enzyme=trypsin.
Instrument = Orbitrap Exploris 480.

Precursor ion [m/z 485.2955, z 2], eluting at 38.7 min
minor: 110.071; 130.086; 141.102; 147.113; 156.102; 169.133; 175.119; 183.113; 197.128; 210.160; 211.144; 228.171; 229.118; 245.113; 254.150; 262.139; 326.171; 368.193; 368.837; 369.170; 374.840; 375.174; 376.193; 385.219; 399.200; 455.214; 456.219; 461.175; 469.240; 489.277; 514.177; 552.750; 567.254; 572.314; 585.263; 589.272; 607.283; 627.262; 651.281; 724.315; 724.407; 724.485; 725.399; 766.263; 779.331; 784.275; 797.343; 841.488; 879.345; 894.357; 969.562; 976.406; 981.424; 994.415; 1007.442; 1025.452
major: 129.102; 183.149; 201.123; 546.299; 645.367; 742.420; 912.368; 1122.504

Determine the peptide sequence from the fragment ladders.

With m/z 485.2955 and charge 2+, the precursor has a neutral mass of 968.576 Da.

y-ion series, C-terminus onward, starting at 19.018 (water plus a proton):
y1 175.119: +156.101 = R
y3 376.193: +201.074 = possibly N + S
y4 489.277: +113.084 = L/I
y5 546.299: +57.022 = G
y6 645.367: +99.068 = V
y7 742.420: +97.053 = P
y8 841.488: +99.068 = V
Intact peptide (MH+) less the final y ion: 128.10 = K

Result: KVPVGL<201.074>R, incomplete where a mass is shown. Mass does not tell L from I, so L stands for either.

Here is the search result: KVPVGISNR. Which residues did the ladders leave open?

Gap 201.074 -> SN (201.075)
Peptide mass: 968.577 Da (calculated).

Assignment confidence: near certain
Ions assigned: {"y7+": 742.420, "y5+": 546.299, "y6+": 645.367, "y8+": 841.488, "b2-NH3+": 211.144, "y7-NH3+": 725.399, "b2+": 228.171, "y1+": 175.119, "y3+": 376.193, "b2-H2O+": 210.160, "internal PVG": 254.150, "y7-H2O+": 724.407, "y4+": 489.277}